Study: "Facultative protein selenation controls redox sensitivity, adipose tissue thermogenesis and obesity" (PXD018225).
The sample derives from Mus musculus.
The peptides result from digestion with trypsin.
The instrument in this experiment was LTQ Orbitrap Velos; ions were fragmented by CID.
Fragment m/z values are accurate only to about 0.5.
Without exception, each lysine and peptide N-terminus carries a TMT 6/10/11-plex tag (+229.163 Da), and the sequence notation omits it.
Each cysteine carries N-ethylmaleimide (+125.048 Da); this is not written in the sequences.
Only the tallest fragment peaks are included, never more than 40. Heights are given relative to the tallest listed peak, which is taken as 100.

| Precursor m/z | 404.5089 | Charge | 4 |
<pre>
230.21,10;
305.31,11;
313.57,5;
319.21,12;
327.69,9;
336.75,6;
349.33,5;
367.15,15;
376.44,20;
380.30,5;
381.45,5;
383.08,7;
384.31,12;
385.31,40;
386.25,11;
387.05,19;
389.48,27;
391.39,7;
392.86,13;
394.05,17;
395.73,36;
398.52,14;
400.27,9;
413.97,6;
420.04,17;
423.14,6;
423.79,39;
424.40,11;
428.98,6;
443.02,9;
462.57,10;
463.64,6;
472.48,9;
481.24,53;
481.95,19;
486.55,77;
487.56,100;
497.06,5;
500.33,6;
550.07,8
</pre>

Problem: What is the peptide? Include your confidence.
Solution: RMHDIKK
Chance of being right: 0.99
Not ruled out: n/a

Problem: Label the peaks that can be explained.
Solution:
327.69 b3++
376.44 y1 or b4-H2O++
385.31 b4++
400.27 precursor-H2O++++
423.79 y3++
481.24 y4++
500.33 b2-NH3
550.07 y5++

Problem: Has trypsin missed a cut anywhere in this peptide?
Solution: Missed cleavages: 2; C-terminal to R1 and K6.

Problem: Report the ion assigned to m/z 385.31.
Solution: Ion: b4++. m/z: 385.31. Corresponds to the first 4 residues (RMHD), charge 2+.